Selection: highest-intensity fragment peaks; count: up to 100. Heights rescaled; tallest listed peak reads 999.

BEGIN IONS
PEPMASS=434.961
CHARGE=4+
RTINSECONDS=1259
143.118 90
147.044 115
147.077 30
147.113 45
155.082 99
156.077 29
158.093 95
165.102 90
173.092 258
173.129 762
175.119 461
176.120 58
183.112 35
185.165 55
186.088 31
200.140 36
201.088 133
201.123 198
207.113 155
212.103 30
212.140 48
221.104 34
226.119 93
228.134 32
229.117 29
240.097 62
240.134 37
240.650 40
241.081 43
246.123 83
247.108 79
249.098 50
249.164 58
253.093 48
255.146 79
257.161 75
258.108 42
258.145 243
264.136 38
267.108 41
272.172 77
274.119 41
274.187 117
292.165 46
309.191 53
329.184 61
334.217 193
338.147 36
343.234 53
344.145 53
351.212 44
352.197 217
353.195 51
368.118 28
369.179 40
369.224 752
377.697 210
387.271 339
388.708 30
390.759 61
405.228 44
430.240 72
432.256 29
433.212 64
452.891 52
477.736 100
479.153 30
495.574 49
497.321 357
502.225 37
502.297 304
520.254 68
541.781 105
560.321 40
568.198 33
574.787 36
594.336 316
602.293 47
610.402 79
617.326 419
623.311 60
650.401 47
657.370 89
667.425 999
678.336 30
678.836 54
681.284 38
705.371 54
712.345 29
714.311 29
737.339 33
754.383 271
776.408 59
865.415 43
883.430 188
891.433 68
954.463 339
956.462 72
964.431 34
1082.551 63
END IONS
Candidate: YAEQYKAEHDDLVR
Chance of being right: 0.99
Also possible: nothing close
Elemental formula: C76H113N21O26; Monoisotopic mass: 1735.8166 Da; Cleavages seen: 10 of 13; Source protein: Transketolase (MMYC01_200365, A0A175WHS9); Position in protein: 319-332; Organism: Madurella mycetomatis
Identified fragments:
y1	175.119
y2	274.187
y3	387.271
y4	502.297
y5	617.326
y6	754.383
y6++	377.697
y7	883.430
y8	954.463
y8++	477.736
y9	1082.551
y9++	541.781
y10++	623.311
y1-NH3	158.093
y2-NH3	257.161
y6-NH3++	369.179
y7-H2O	865.415
y7-H2O++	433.212
y11-H2O++	678.336
y11-NH3++	678.836
a2	207.113
internal KAE	329.184
internal AEH	338.147
internal DDL	344.145
internal HDD	368.118
Likely interfering peptide: SIGIKPPR [z=2] - b2 201.123, b3 258.145, y2 272.172, y3 369.224, y4 497.321, y5 610.402, y6 667.425

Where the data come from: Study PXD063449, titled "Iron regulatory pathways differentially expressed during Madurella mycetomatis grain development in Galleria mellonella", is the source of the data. In terms of species, the sample is from Madurella mycetomatis. Recorded for this sample: strain: MM55; material: mycelia; treatment: iron limitation; time: 7 days; medium: iron-deplete yeast nitrogen base with glucose and glutamine, pH 6.5; extract: SDS lysate, FASP tryptic digest. Peptides were generated by digestion with trypsin. The spectra come from Q Exactive, and fragmentation was by HCD.